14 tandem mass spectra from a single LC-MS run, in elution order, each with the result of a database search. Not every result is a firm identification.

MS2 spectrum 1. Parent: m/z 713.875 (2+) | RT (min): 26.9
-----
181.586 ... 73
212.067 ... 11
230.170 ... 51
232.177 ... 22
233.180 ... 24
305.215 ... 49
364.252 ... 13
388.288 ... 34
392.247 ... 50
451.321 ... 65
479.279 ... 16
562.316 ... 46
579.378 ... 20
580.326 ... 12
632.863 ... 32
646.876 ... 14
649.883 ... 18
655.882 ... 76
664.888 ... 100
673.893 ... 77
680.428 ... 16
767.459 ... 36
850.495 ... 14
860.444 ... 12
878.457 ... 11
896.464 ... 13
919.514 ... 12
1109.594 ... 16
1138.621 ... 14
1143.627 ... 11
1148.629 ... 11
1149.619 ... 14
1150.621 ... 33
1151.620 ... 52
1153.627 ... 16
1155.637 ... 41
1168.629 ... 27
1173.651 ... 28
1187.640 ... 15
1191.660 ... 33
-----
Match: (+304.21)-SSTS(+79.97)TQK(+304.21) (0.75); else (+304.21)-SST(+79.97)STQK(+304.21) (0.20)
Peak assignments (top candidate): y1 451.321, y2 579.378, y3 680.428, b1 392.247, b2 479.279, b3 580.326, y5-H3PO4 850.495, b3-H2O 562.316, b6-H3PO4 878.457, a1 364.252, precursor-H3PO4++ 664.888, tag ion 305.215

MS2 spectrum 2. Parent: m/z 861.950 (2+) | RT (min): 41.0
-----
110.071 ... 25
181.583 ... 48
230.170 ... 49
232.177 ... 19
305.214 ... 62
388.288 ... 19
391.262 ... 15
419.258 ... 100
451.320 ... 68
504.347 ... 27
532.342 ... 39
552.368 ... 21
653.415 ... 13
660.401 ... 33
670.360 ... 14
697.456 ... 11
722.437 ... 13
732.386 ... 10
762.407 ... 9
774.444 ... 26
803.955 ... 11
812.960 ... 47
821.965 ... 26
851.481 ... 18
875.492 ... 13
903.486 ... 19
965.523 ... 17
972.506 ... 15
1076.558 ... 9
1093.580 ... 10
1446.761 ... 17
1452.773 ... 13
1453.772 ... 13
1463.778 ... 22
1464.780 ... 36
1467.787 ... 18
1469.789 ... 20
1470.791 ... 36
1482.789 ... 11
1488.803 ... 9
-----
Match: (+304.21)-NIQNES(+79.97)TTK(+304.21) (0.98)
Calculated monoisotopic mass: 1721.8846 Da | Matched intensity: 55%
Peak assignments: y1 451.320, y2 552.368, y3 653.415, b1 419.258, b2 532.342, b3 660.401, b4 774.444, b5 903.486, y4-H3PO4 722.437, y5-H3PO4 851.481, y6-H3PO4 965.523, y7-H3PO4 1093.580, b6-H3PO4 972.506, a1 391.262, a2 504.347, a5 875.492, precursor-H3PO4++ 812.960, tag ion 305.214

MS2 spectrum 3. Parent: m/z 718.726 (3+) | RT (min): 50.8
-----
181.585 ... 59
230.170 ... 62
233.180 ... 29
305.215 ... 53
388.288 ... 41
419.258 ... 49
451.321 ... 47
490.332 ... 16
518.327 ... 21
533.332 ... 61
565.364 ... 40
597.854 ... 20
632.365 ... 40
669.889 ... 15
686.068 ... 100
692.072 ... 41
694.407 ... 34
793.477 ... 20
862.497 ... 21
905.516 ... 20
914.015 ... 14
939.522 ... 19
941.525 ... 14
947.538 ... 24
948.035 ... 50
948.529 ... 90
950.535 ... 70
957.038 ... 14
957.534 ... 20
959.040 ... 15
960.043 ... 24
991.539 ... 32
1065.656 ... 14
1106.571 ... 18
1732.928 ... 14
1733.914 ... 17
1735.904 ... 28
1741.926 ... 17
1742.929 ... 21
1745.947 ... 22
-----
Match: (+304.21)-NVK(+304.21)DES(+79.97)VENK(+304.21) (0.99)
Calculated monoisotopic mass: 2153.1551 Da | Matched intensity: 46%
Peak assignments: y1 451.321, y2 565.364, y3 694.407, y4 793.477, y9 1735.904, b1 419.258, b2 518.327, b4 1065.656, b4++ 533.332, b5++ 597.854, y5-H3PO4 862.497, y6-H3PO4 991.539, y7-H3PO4 1106.571, b6-H3PO4++ 632.365, a2 490.332, precursor-H3PO4+++ 686.068, tag ion 305.215

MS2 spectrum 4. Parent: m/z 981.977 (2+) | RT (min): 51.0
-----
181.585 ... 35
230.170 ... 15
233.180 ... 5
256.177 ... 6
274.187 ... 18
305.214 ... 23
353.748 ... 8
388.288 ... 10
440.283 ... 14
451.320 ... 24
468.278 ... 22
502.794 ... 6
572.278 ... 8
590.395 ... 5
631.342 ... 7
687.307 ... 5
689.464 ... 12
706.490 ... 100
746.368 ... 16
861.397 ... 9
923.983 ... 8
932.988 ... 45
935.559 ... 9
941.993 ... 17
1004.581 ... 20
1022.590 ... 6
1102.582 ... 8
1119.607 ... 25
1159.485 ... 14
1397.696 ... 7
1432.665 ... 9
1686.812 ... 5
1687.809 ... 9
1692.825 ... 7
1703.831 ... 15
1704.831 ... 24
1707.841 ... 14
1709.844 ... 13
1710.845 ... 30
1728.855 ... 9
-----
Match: (+304.21)-YYDDS(+79.97)NDVRK(+304.21) (0.99)
Calculated monoisotopic mass: 1961.9381 Da | Matched intensity: 57%
Peak assignments: y1 451.320, y3 706.490, y5 935.559, b1 468.278, b2 631.342, b3 746.368, b4 861.397, y2-NH3 590.395, y3-NH3 689.464, y6-H3PO4 1004.581, y6-H3PO4++ 502.794, y7-H3PO4 1119.607, y9-H3PO4 1397.696, b7-H3PO4 1159.485, a1 440.283, precursor-H3PO4++ 932.988, internal VR 256.177, tag ion 305.214

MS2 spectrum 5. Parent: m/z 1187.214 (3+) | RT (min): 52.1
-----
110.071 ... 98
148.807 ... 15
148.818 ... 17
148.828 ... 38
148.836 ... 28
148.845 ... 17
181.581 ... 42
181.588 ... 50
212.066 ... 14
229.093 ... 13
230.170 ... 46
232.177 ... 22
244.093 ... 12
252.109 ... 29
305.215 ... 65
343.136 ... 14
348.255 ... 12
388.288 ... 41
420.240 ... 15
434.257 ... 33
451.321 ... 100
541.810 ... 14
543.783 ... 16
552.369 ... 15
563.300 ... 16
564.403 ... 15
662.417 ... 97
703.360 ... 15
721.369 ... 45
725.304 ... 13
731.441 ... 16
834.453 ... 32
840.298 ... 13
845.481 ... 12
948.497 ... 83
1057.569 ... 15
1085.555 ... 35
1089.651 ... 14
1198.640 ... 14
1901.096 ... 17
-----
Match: (+304.21)-EEGTINHINNNTDM(+15.99)ENINENNS(+79.97)PNK(+304.21) (0.90)
Calculated monoisotopic mass: 3558.6179 Da | Matched intensity: 60%
Peak assignments: y1 451.321, y3 662.417, b1 434.257, b2 563.300, b4 721.369, b5 834.453, b6 948.497, b7 1085.555, b8 1198.640, y4-H3PO4 731.441, y5-H3PO4 845.481, b4-H2O 703.360, internal NN 229.093, internal EN 244.093, internal NH 252.109, internal NNN 343.136, immonium H 110.071, tag ion 305.215

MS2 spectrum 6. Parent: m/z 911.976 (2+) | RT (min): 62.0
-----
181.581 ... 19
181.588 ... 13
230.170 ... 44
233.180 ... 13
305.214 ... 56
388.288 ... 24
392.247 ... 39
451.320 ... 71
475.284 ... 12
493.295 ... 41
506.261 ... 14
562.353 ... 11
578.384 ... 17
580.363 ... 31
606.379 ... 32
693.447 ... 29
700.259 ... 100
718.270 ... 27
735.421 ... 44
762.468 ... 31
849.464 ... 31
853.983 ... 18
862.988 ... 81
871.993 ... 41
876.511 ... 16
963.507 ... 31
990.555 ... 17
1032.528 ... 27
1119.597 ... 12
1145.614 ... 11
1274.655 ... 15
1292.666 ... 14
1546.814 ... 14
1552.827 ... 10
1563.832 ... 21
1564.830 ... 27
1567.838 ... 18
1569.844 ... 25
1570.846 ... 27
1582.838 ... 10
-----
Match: (+304.21)-STLENNS(+79.97)LEK(+304.21) (0.99)
Calculated monoisotopic mass: 1821.9371 Da | Matched intensity: 58%
Peak assignments: y1 451.320, y2 580.363, y3 693.447, b1 392.247, b2 493.295, b3 606.379, b4 735.421, b5 849.464, b6 963.507, y2-H2O 562.353, y4-H3PO4 762.468, y5-H3PO4 876.511, y6-H3PO4 990.555, y7-H3PO4 1119.597, b2-H2O 475.284, b7-H3PO4 1032.528, b8-H3PO4 1145.614, b9-H3PO4 1274.655, a3 578.384, precursor-H3PO4++ 862.988, tag ion 305.214

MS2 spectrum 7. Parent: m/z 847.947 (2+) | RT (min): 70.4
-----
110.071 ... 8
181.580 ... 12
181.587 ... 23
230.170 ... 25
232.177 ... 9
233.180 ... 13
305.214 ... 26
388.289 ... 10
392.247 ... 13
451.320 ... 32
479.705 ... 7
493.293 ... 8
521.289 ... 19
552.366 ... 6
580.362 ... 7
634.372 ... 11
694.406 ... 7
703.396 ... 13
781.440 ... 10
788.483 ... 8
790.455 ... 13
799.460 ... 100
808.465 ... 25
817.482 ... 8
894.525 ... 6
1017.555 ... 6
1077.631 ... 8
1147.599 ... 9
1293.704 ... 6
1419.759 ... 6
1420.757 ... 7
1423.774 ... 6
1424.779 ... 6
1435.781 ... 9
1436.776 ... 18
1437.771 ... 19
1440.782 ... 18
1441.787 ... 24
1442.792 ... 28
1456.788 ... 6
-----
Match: (+304.21)-SELS(+79.97)LSNEK(+304.21) (0.99)
Calculated monoisotopic mass: 1693.8785 Da | Matched intensity: 26%
Peak assignments: y1 451.320, y2 580.362, y3 694.406, y4 781.440, y5 894.525, b1 392.247, b2 521.289, b3 634.372, b4-H3PO4 703.396, b7-H3PO4 1017.555, a2 493.293, tag ion 305.214

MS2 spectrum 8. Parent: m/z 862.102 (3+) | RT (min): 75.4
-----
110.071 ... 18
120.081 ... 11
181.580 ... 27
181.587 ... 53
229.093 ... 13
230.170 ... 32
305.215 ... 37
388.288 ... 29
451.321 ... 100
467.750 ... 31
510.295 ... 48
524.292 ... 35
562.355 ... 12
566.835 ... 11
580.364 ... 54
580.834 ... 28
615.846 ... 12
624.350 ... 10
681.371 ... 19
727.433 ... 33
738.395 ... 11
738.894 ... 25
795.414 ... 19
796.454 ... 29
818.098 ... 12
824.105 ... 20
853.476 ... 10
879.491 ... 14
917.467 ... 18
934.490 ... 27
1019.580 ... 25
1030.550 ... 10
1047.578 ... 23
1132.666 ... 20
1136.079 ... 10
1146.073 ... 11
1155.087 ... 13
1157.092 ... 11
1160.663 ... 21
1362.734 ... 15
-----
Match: (+304.21)-REETNLLSNNNTS(+79.97)FEK(+304.21) (0.95)
Calculated monoisotopic mass: 2583.2827 Da | Matched intensity: 61%
Peak assignments: y1 451.321, y2 580.364, y3 727.433, b5 934.490, b5++ 467.750, b6 1047.578, b6++ 524.292, b7 1160.663, b7++ 580.834, b8++ 624.350, b9++ 681.371, b10++ 738.395, b11++ 795.414, y2-H2O 562.355, y4-H3PO4 796.454, b5-NH3 917.467, b6-NH3 1030.550, a6 1019.580, a7 1132.666, internal NN 229.093, immonium F 120.081, tag ion 305.215

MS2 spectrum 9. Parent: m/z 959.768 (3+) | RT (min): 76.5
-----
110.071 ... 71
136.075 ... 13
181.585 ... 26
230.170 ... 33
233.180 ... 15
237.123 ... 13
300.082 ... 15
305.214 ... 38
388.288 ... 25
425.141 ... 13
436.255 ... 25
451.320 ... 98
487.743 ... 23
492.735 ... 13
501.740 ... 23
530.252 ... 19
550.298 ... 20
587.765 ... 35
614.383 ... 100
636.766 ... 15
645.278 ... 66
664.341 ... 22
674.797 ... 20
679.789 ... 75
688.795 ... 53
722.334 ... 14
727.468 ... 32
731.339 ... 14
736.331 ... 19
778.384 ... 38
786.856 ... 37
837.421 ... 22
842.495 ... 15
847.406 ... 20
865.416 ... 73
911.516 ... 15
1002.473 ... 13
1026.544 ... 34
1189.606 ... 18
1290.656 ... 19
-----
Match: (+304.21)-MNNNSHGDDSITYDS(+79.97)DIYK(+304.21) (0.99)
Calculated monoisotopic mass: 2876.2821 Da | Matched intensity: 84%
Peak assignments: y1 451.320, y2 614.383, y3 727.468, y4 842.495, b1 436.255, b2 550.298, b3 664.341, b4 778.384, b5 865.416, b6 1002.473, b6++ 501.740, b7++ 530.252, b8++ 587.765, b9++ 645.278, b10++ 688.795, y5-H3PO4 911.516, y6-H3PO4 1026.544, y7-H3PO4 1189.606, y8-H3PO4 1290.656, b5-H2O 847.406, b6-H2O++ 492.735, b9-NH3++ 636.766, b10-H2O++ 679.789, b11-H2O++ 736.331, b12-H2O++ 786.856, a5 837.421, internal HGDD 425.141, immonium H 110.071, immonium Y 136.075, tag ion 305.214

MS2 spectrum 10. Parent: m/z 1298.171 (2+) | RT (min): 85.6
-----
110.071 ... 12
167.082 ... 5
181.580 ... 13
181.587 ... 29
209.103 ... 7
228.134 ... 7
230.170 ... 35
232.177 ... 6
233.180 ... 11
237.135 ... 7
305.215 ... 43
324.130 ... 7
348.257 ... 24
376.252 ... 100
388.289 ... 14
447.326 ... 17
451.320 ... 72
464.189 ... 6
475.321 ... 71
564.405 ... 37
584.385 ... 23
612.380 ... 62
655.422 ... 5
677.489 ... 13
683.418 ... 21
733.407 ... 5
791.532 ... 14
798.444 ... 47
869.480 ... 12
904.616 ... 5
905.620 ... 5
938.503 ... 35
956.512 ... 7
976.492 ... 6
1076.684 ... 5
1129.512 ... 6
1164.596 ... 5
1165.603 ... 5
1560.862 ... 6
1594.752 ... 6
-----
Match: (+304.21)-AVHADAS(+79.97)PEEEGNLNILK(+304.21) (0.99)
Calculated monoisotopic mass: 2594.3238 Da | Matched intensity: 80%
Peak assignments: y1 451.320, y2 564.405, y3 677.489, y4 791.532, y5 904.616, b1 376.252, b2 475.321, b3 612.380, b4 683.418, b5 798.444, b6 869.480, b7-H3PO4 938.503, b9-H3PO4 1164.596, a1 348.257, a2 447.326, a3 584.385, a4 655.422, internal HA 209.103, internal NL 228.134, internal VH 237.135, internal HAD 324.130, immonium H 110.071, tag ion 305.215, y5 13C 905.620, b9-H3PO4 13C 1165.603

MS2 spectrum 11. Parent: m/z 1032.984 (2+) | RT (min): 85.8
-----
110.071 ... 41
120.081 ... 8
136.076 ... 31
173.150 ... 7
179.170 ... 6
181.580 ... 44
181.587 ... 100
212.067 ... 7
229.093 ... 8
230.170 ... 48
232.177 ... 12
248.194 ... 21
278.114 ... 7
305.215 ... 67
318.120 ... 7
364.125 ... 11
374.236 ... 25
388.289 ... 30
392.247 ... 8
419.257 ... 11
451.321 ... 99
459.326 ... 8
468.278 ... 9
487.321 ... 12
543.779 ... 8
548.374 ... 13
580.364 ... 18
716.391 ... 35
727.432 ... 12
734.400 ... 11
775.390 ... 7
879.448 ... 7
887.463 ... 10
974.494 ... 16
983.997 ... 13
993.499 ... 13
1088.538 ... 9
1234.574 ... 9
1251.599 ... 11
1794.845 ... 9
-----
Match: (+304.21)-S(+79.97)LNDYNSC(+57.02)FEK(+304.21) (0.99)
Calculated monoisotopic mass: 2063.9521 Da | Matched intensity: 45%
Peak assignments: y1 451.321, y2 580.364, y3 727.432, y4 887.463, y5 974.494, y6 1088.538, y7 1251.599, y7-NH3 1234.574, b2-H3PO4 487.321, b4-H3PO4 716.391, b5-H3PO4 879.448, b6-H3PO4 993.499, precursor-H3PO4++ 983.997, immonium F 120.081, immonium Y 136.076, tag ion 305.215

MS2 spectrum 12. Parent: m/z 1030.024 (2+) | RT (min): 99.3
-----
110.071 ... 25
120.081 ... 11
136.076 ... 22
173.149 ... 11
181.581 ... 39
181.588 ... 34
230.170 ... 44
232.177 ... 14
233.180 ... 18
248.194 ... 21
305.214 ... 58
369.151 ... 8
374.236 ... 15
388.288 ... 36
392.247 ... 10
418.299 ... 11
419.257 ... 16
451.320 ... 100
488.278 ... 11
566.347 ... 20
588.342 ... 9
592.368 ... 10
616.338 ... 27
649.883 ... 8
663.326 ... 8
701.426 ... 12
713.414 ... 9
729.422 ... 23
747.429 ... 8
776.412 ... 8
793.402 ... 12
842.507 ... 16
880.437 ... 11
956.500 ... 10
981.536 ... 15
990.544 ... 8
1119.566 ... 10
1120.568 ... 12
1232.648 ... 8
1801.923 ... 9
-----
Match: (+304.21)-S(+79.97)NQIIYNEFDK(+304.21) (0.99)
Calculated monoisotopic mass: 2058.0320 Da | Matched intensity: 45%
Peak assignments: y1 451.320, y2 566.347, y3 713.414, y5 956.500, y6 1119.566, y7 1232.648, b2-H3PO4 488.278, b3-H3PO4 616.338, b4-H3PO4 729.422, b5-H3PO4 842.507, immonium F 120.081, immonium Y 136.076, tag ion 305.214, y6 13C 1120.568

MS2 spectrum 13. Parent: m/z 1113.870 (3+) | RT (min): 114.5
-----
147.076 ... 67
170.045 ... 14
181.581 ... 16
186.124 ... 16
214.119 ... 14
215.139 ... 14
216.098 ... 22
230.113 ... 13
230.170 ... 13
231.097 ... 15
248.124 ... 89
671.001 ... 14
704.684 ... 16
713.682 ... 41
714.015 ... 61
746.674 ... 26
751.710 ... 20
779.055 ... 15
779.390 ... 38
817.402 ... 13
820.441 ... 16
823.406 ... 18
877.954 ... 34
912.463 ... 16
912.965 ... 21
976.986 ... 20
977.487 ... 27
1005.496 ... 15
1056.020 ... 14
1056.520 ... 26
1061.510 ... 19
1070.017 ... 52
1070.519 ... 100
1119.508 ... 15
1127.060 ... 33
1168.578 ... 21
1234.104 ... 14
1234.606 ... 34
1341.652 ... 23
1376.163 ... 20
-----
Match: (+304.21)-K(+304.21)MRNEENEDS(+79.97)EGELTNVDSIITQ (0.90)
Calculated monoisotopic mass: 3338.5834 Da | Matched intensity: 50%
Peak assignments: y1 147.076, y2 248.124, b8++ 820.441, b9++ 877.954, y2-H2O 230.113, y2-NH3 231.097, b10-H3PO4++ 912.463, b11-H3PO4++ 976.986, b12-H3PO4++ 1005.496, b13-H3PO4++ 1070.017, b16-H3PO4++ 1234.104, b10-H3PO4++ 13C 912.965, b11-H3PO4++ 13C 977.487, b13-H3PO4++ 13C 1070.519, b16-H3PO4++ 13C 1234.606

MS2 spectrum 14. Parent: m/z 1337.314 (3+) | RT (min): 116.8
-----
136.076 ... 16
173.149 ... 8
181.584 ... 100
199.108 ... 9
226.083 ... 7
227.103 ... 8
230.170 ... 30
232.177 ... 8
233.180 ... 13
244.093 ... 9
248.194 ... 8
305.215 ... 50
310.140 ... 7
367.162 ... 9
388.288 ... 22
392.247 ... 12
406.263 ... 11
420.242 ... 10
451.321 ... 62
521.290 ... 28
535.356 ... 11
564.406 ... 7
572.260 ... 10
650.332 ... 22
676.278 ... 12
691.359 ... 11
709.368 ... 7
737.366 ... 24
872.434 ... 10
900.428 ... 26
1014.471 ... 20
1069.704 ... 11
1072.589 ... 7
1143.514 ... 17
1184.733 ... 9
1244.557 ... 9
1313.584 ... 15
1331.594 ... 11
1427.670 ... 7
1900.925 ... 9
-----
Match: (+304.21)-TDESYNETSLLS(+79.97)SDEEGEVNLEDWK(+304.21)K(+304.21) (0.45); else (+304.21)-TDESYNETSLLSS(+79.97)DEEGEVNLEDWK(+304.21)K(+304.21) (0.40)
Peak assignments (top candidate): y1 451.321, y3 1069.704, y3++ 535.356, y4 1184.733, b1 406.263, b2 521.290, b3 650.332, b4 737.366, b5 900.428, b6 1014.471, b7 1143.514, b8 1244.557, b9 1331.594, b9-H2O 1313.584, a4 709.368, a5 872.434, internal NE-H2O 226.083, internal NE 244.093, immonium Y 136.076, tag ion 305.215

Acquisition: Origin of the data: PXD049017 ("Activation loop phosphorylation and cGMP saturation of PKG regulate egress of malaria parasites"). Species: Plasmodium falciparum 3D7. Saponin-lysed schizonts, urea extraction, LysC/trypsin digestion, TMTpro 18-plex labelling, SMOAC (TiO2 and Fe-NTA) phosphopeptide enrichment, high-pH reversed-phase fractionation; nanoLC on 50 cm EASY-Spray column, Orbitrap DDA with HCD MS2 and SPS MS3. Conditions of this sample: strain: 3D7; material: schizonts; treatment: compound 2 for 2 h then washout for 15 min; extract: phosphopeptides (SMOAC TiO2 and Fe-NTA), high pH reversed-phase fraction; tmt mix: PKG-GFP control, pkg T695A and pkg T695E lines (rapamycin treated), 3 biological x 2 technical replicates; fraction: 4. Proteolysis was carried out with trypsin. The mass spectrometer used was Orbitrap Eclipse, with HCD as the fragmentation method.